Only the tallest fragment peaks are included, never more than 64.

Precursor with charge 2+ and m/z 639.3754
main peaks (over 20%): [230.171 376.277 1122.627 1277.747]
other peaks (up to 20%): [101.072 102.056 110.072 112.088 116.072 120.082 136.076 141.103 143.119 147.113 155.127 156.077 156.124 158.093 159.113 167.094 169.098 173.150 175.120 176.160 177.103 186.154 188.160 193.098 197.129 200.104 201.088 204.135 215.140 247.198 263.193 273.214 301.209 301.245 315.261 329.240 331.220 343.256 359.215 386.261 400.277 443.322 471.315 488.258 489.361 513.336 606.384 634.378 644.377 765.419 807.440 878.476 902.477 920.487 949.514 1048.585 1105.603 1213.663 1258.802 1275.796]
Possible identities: {"[+229.1629]-VAAYMHK[+229.1629]": "99%"}
Mods: a TMT 6/10/11-plex tag on the N-terminus and a TMT 6/10/11-plex tag on K7
Elemental formula: C53[13C]8H98N12[15N]2O13S
Precursor error: -0.4 ppm
Matched intensity: 61%
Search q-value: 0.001
Residues whose order the peaks leave open: none
Peak annotations: immonium H 110.07, immonium Y 136.08, cleaved tag 230.17, a1 301.25, b1 329.24, y1 376.28, b2 400.28, a3 443.32, b3 471.32, y2 513.34, a4 606.38, b4 634.38, y3 644.38, b5 765.42, y4 807.44, y5 878.48, b6 902.48, y6 949.51, precursor 1277.75

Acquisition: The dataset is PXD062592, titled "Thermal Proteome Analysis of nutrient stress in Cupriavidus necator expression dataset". This sample is of Cupriavidus necator H16 origin. Conditions of this sample: strain: H16; material: cells. Proteins were subjected to digestion with trypsin. The mass spectrometer was Q Exactive. Processing: isotope clusters collapsed and converted to charge 1; other peaks left as measured.